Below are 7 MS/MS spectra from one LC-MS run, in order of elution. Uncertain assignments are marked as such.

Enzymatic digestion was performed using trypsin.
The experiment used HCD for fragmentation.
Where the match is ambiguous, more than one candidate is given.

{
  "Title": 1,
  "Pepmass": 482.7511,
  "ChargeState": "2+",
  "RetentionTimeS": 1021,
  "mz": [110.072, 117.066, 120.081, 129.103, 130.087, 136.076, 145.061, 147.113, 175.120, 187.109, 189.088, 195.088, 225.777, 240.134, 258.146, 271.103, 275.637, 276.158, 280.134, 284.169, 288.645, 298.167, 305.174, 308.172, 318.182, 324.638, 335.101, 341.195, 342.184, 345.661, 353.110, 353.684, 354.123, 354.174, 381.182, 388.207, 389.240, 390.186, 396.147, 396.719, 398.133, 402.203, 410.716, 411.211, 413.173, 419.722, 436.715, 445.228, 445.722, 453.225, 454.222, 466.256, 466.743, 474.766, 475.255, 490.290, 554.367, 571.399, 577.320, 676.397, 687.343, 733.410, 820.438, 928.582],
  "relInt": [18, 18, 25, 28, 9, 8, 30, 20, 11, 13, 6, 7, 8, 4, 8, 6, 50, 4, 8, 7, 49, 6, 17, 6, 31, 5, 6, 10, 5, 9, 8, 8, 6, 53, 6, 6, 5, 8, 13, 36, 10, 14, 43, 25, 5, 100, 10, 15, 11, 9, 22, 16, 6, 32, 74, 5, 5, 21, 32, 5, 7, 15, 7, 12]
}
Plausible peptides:
1. SGSGVSTLEK 0.99
Intensity explained: 17%; Bonds covered: 7 of 9; Specificity: one end was not made by the enzyme
Ions assigned: 147.113 y1, 276.158 y2, 389.240 y3, 490.290 y4, 577.320 y5, 733.410 y7, 820.438 y8, 145.061 b2, 129.103 y1-H2O, 130.087 y1-NH3, 258.146 y2-H2O, 271.103 b4-H2O, 117.066 a2

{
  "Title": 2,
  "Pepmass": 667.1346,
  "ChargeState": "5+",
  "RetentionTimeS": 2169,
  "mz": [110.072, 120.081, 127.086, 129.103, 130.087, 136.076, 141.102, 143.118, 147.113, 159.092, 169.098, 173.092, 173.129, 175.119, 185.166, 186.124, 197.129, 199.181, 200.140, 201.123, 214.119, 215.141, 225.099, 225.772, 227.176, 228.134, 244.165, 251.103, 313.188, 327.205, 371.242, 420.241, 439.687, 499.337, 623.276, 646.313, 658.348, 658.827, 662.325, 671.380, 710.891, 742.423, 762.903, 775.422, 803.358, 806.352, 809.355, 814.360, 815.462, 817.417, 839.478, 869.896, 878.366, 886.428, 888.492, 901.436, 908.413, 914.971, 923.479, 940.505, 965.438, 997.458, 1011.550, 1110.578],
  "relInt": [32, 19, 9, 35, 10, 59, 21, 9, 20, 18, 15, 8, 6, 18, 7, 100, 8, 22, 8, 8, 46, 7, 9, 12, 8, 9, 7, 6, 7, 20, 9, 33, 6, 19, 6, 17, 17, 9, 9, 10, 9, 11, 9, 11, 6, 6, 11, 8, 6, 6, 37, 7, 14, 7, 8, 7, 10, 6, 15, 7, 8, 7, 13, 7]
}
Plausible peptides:
1. NVIIWGNHSSSQYPDVN[+0.9840]HATVATPAGDKPVR 0.70
Ions assigned: 175.119 y1, 371.242 y3, 186.124 y3^2, 499.337 y4, 671.380 y6, 742.423 y7, 839.478 y8, 420.241 y8^2, 1011.550 y10, 923.479 y18^2, 214.119 b2, 327.205 b3, 662.325 b12^2, 914.971 y18-NH3^2, 141.102 int. PA-CO, 169.098 int. PA, 173.092 int. AT, 173.129 int. TV-CO, 197.129 int. PV, 199.181 int. II-CO, 201.123 int. TV, 225.099 int. HS, 227.176 int. II, 110.072 imm. H, 136.076 imm. Y, 159.092 imm. W

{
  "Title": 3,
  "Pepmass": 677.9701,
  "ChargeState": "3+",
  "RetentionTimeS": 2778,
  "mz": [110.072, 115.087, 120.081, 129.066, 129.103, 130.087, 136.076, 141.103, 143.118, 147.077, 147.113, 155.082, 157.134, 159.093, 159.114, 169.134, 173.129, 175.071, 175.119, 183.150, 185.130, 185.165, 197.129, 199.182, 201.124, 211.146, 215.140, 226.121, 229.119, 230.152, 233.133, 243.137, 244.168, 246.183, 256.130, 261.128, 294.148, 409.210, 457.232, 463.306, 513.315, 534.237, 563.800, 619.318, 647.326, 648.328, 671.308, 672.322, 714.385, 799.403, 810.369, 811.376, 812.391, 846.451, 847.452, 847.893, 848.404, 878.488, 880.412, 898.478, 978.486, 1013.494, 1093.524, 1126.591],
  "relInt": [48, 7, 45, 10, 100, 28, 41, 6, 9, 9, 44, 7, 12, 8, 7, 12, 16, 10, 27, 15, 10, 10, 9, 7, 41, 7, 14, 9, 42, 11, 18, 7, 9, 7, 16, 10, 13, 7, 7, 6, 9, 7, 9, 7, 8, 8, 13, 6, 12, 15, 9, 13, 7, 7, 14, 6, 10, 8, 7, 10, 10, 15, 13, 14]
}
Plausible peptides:
1. SSVLLDVKPWDDETDM[+15.9949]K + a potassium ion in place of a proton (+37.956 Da) (site open) 0.15
2. SSVILDVKPWDDETDM[+15.9949]K + a potassium ion in place of a proton (+37.956 Da) (site open) 0.15
Ions assigned for the leading candidate: 147.113 y1, 294.148 y2, 175.071 b2, 129.103 y1-H2O, 130.087 y1-NH3, 230.152 y2-CH4SO, 256.130 b3-H2O, 147.077 a2, 159.093 imm. W

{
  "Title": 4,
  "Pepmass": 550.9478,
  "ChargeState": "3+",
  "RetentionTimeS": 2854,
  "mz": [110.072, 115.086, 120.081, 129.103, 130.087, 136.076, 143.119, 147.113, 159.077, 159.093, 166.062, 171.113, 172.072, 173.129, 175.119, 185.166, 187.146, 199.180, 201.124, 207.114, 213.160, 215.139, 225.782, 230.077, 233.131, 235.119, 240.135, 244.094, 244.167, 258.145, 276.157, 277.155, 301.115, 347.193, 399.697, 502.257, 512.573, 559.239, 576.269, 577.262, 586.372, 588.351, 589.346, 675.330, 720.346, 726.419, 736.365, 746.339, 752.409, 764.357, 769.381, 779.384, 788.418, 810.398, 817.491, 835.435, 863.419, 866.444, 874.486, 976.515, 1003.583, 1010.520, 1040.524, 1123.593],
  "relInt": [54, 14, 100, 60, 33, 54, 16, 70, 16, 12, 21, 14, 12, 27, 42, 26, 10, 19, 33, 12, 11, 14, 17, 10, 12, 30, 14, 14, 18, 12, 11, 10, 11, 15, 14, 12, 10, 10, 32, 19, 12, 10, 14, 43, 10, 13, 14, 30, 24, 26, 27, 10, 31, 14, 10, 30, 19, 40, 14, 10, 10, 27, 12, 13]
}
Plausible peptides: unassigned

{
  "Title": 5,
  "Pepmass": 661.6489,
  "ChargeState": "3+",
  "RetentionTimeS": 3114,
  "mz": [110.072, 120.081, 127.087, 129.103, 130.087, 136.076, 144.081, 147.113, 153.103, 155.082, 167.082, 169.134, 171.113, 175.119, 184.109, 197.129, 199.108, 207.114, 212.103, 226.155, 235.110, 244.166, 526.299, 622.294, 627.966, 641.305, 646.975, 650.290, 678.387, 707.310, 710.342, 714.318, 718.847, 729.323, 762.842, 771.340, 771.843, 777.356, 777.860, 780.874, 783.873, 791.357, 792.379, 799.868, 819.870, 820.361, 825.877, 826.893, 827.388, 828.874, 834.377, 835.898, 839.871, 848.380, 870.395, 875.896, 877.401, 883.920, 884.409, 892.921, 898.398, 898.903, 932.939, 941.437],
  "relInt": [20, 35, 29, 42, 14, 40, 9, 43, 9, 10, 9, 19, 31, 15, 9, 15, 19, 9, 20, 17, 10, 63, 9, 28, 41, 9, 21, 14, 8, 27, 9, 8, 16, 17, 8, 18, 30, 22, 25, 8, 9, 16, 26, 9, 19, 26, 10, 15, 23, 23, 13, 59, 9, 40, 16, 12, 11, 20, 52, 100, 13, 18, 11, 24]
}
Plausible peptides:
1. TPNSFILQQFENPANPK with a calcium ion in place of two protons (+37.947 Da); the site is not settled 0.90
Ions assigned: 147.113 y1, 244.166 y2, 526.299 y5, 718.847 y12^2, 792.379 y13^2, 835.898 y14^2, 892.921 y15^2, 627.966 y16^3, 199.108 b2, 129.103 y1-H2O, 130.087 y1-NH3, 226.155 y2-H2O, 783.873 y13-NH3^2, 826.893 y14-H2O^2, 827.388 y14-NH3^2, 883.920 y15-H2O^2, 884.409 y15-NH3^2, 932.939 y16-NH3^2, 171.113 a2, 184.109 int. PN-CO, 207.114 int. SF-CO, 212.103 int. PN, 235.110 int. SF, 120.081 imm. F

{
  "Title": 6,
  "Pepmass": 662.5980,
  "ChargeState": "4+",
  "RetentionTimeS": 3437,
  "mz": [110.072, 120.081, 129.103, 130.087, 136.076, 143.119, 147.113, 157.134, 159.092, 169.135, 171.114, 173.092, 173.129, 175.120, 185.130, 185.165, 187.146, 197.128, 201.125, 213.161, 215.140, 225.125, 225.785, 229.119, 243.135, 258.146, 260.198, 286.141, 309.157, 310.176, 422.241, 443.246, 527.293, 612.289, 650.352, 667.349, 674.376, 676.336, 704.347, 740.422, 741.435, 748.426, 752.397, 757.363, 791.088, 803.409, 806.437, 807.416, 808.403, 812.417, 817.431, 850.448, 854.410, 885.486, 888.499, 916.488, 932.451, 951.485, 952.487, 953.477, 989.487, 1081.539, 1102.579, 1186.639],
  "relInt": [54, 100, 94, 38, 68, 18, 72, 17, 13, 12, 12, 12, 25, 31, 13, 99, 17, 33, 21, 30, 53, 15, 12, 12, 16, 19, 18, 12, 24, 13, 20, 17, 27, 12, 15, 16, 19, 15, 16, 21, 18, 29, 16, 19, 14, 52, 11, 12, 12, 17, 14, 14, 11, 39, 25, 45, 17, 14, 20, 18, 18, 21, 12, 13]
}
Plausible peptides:
1. VIN[+0.9840]DRFGIVEGLM[+15.9949]TTVHSLTATQK 0.45
2. VIN[+0.9840]DRFGIVEGLM[+15.9949]TTVHSITATQK 0.45
Ions assigned for the leading candidate: 147.113 y1, 748.426 y7, 885.486 y8, 443.246 y8^2, 1186.639 y11, 667.349 y12^2, 752.397 y14^2, 812.417 y22^3, 213.161 b2, 803.409 b7, 916.488 b8, 129.103 y1-H2O, 130.087 y1-NH3, 258.146 y2-NH3, 808.403 y15-NH3^2, 310.176 b3-H2O, 185.165 a2, 888.499 a8, 143.119 int. GI-CO, 171.114 int. GI, 173.092 int. TA, 173.129 int. TV-CO, 187.146 int. LT-CO, 197.128 int. LT-H2O, 201.125 int. TV, 215.140 int. LT, 229.119 int. IN[+0.9840], 286.141 int. VEG, 110.072 imm. H, 120.081 imm. F

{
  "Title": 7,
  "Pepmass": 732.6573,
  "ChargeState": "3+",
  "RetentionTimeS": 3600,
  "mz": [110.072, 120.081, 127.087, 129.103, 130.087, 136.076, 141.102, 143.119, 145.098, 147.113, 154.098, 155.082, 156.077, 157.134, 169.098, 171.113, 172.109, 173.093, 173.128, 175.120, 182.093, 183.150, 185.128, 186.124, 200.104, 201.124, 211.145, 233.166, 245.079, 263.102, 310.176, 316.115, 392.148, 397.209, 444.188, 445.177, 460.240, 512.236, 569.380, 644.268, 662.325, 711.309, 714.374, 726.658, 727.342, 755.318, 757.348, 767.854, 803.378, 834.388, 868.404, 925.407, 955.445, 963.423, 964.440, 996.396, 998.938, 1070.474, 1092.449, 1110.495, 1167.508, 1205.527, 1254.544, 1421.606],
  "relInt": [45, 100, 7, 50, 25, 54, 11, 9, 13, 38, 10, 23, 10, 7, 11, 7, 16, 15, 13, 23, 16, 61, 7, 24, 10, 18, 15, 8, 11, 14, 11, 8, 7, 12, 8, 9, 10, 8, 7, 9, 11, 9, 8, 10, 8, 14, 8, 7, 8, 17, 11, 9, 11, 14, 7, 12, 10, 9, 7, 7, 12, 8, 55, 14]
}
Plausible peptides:
1. QAFDEAISELDSLNEDSYK + a sodium ion in place of a proton (+21.982 Da) (site open) 0.90
Ions assigned: 147.113 y1, 310.176 y2, 397.209 y3, 512.236 y4, 755.318 y6, 868.404 y7, 955.445 y8, 1092.449 y9, 1205.527 y10, 1421.606 y12, 711.309 y12^2, 767.854 y13^2, 803.378 y14^2, 925.407 y16^2, 998.938 y17^2, 200.104 b2, 129.103 y1-H2O, 130.087 y1-NH3, 182.093 b2-H2O, 444.188 b4-H2O, 445.177 b4-NH3, 644.268 b6-H2O, 757.348 b7-H2O, 172.109 a2, 726.658 p-H2O^3, 157.134 int. AI-CO, 173.128 int. IS-CO, 185.128 int. AI, 201.124 int. IS, 245.079 int. DE, 263.102 int. FD, 316.115 int. DEA, 392.148 int. FDE, 120.081 imm. F, 136.076 imm. Y